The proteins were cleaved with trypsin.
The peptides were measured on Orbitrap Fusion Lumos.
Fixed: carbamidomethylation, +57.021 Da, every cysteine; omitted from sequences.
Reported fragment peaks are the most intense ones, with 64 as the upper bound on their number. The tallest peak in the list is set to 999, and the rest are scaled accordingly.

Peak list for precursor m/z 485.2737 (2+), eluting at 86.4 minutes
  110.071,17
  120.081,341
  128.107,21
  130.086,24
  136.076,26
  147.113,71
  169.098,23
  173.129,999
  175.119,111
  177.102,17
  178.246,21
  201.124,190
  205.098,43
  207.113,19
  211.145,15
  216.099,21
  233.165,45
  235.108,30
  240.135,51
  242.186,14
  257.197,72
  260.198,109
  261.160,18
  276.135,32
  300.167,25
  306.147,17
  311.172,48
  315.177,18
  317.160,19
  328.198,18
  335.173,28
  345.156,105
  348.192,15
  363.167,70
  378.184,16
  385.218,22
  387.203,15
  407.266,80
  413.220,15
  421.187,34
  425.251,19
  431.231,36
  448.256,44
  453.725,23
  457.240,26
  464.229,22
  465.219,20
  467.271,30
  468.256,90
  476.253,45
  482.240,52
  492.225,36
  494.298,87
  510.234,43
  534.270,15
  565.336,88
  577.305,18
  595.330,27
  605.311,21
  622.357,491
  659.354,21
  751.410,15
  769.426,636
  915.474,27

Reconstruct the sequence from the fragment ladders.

Precursor neutral mass is 968.533 Da (m/z 485.2737, charge state 2+).

We read the y series from the C-terminus, starting from water plus a proton (19.018):
y1 147.113: +128.095 = K
y2 260.198: +113.085 = L/I
y3 407.266: +147.068 = F
y4 494.298: +87.032 = S
y5 565.336: +71.038 = A
y6 622.357: +57.021 = G
y7 769.426: +147.069 = F
Interval from the last y ion to the full peptide (MH+): 200.11 = perhaps L/I + S, or T + V (order unknown)

b-ion ladder, read starting at the N-terminus, from a single proton (1.007):
b2 201.124: +200.117 = perhaps L/I + S, or T + V (order unknown)
b3 348.192: +147.068 = F
b? 476.253: +128.061 = perhaps Q, or A + G (order unknown)

Result: {200.117}FGASFLK, incomplete where a mass is shown. L is written for L/I.

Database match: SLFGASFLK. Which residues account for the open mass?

SL weighs 200.116, for the gap of 200.117.
Calculated mass 968.533 Da; observed 968.533 Da.

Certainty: 99%
Peak assignments:
147.113 y1 +K
260.198 y2 +L
407.266 y3 +F
494.298 y4 +S
565.336 y5 +A
622.357 y6 +G
769.426 y7 +F
385.218 y7++
201.124 b2 +SL
348.192 b3 +F
476.253 b5 +GA
130.086 y1-NH3
242.186 y2-H2O
751.410 y7-H2O
387.203 b4-H2O
173.129 a2
448.256 a5
177.102 FG-CO internal
205.098 FG internal
207.113 SF-CO internal
216.099 GAS internal
233.165 LF-CO internal
235.108 SF internal
261.160 LF internal
276.135 FGA internal
306.147 ASF internal
363.167 FGAS internal
120.081 imm F